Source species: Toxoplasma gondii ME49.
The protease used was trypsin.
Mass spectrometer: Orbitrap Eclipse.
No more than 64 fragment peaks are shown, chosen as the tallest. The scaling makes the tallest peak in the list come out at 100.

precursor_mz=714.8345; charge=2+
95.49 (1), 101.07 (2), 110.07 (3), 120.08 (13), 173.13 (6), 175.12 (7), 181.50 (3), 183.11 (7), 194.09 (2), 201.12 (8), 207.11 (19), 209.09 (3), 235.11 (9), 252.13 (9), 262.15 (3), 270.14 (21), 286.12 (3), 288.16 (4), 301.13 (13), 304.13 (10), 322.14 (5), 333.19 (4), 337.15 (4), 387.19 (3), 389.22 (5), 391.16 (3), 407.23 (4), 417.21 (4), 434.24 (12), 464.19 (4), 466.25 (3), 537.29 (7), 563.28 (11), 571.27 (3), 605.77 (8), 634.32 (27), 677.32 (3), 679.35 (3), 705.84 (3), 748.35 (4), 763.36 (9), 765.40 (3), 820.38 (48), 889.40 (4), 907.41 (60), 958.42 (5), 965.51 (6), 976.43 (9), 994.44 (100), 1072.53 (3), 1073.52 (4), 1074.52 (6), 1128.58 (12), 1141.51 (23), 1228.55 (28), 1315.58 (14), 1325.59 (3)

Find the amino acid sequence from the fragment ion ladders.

The neutral mass of the precursor (m/z 714.8345, 2+) is 1427.654 Da.

Beginning at water plus a proton (19.018), read the y ions from the C-terminus:
y1 175.12: +156.10 = R
y2 262.15: +87.03 = S
y3 333.19: +71.04 = A
y4 434.24: +101.05 = T
y5 563.28: +129.04 = E
y6 634.32: +71.04 = A
y7 763.36: +129.04 = E
y8 820.38: +57.02 = G
y9 907.41: +87.03 = S
y10 994.44: +87.03 = S
y11 1141.51: +147.07 = F
y12 1228.55: +87.04 = S
y13 1315.58: +87.03 = S
The last y ion falls 113.08 short of MH+, which corresponds to L/I

The b-ion series, read from the N-terminus, with a start of 1.007 (one proton):
b2 201.12: +200.11 = a gap that may be L/I + S, or T + V (this step gives no order)
b3 288.16: +87.04 = S

Peptide matched to the spectrum: LSSFSSGEAETASR, computed mass 1427.653 Da. The ladders do not distinguish L from I.

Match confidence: almost certain, 99%
Annotated peaks: 120.08 = immonium F | 173.13 = a2 | 175.12 = y1 | 183.11 = b2-H2O | 201.12 = b2 | 207.11 = SF-CO internal | 235.11 = SF internal | 262.15 = y2 | 270.14 = b3-H2O | 288.16 = b3 | 304.13 = SSF-H2O internal | 322.14 = SSF internal | 333.19 = y3 | 417.21 = b4-H2O | 434.24 = y4 | 563.28 = y5 | 605.77 = y12-H2O^2 | 634.32 = y6 | 763.36 = y7 | 820.38 = y8 | 889.40 = y9-H2O | 907.41 = y9 | 976.43 = y10-H2O | 994.44 = y10 | 1141.51 = y11 | 1228.55 = y12 | 1315.58 = y13